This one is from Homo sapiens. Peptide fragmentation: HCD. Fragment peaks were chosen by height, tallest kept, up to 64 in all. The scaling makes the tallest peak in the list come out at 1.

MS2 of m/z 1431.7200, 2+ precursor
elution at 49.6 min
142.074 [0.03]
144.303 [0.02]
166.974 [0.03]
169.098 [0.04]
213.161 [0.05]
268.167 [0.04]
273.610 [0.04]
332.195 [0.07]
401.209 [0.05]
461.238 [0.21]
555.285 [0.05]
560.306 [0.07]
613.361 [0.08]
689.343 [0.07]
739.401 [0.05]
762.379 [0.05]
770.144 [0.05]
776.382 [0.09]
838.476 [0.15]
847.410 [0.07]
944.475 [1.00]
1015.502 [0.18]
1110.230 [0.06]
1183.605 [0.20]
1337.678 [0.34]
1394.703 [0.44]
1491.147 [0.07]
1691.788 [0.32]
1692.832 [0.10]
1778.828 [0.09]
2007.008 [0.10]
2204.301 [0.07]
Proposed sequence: VLATLN(+0.98)GSVLDSPAEGPGPAAPASEVEGQK
ID confidence: good
Mods: deamidation on N6; Formula: C123H200N32O46; Calculated mass: 2861.4294 Da; Mass error: -1.4 ppm; Intensity explained: 76%; Order not shown by the fragments: V1-L2, A3-N6, G7-V9, L10-A14, P17-G18, P19-A20, G28-K30
Matched peaks: 944.475 -> y9 | 1394.703 -> y15 | 1337.678 -> y14 | 461.238 -> y4 | 1183.605 -> y12 | 1015.502 -> y10 | 838.476 -> b9-H2O | 2007.008 -> y21 | 776.382 -> y7 | 613.361 -> b6 | 332.195 -> y3 | 560.306 -> y5 | 847.410 -> y8 | 689.343 -> y6 | 739.401 -> b8-H2O | 213.161 -> b2 | 762.379 -> y16++ | 169.098 -> int(PA)